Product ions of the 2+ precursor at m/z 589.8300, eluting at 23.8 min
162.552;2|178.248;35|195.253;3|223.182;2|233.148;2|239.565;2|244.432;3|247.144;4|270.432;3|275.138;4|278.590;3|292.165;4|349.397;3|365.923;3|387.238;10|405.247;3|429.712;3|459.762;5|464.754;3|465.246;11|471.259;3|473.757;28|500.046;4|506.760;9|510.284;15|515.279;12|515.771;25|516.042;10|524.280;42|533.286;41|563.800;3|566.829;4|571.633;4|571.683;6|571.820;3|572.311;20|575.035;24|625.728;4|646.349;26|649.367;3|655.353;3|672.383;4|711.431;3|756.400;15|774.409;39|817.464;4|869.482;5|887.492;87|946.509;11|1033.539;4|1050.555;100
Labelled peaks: y8 1050.555; y7 887.492; b8++ 524.280; y6 774.409; b7++ 473.757; y5 646.349; b8-NH3++ 515.771; y6-H2O 756.400; b8-H2O++ 515.279; b7 946.509; b7-NH3++ 465.246; b3-H2O 387.238; y7-H2O 869.482; b2-NH3 275.138; b2 292.165; b5-NH3 672.383; b6 817.464; b7-H2O++ 464.754; b3 405.247; y2 233.148
Ranked matches:
1) KYIQRQETI	very strong, 99%
Precursor mass error: -0.1 ppm
Share of listed intensity explained: 65%
Bond coverage: 7 of 8
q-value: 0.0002
Organism: Homo sapiens
Order not shown by the fragments: R5-Q6

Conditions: Species sampled: Homo sapiens. Sample conditions: material: CD34-enriched hematopoietic progenitor cells from mobilized blood; clinical group: benign (no hematological malignancy); extract: HLA class I peptides (W6/32 immunoaffinity); method: nano-LC-MS/MS, Orbitrap Fusion Lumos, CID, positive. There was no protease digestion in this experiment. Fragmented using CID.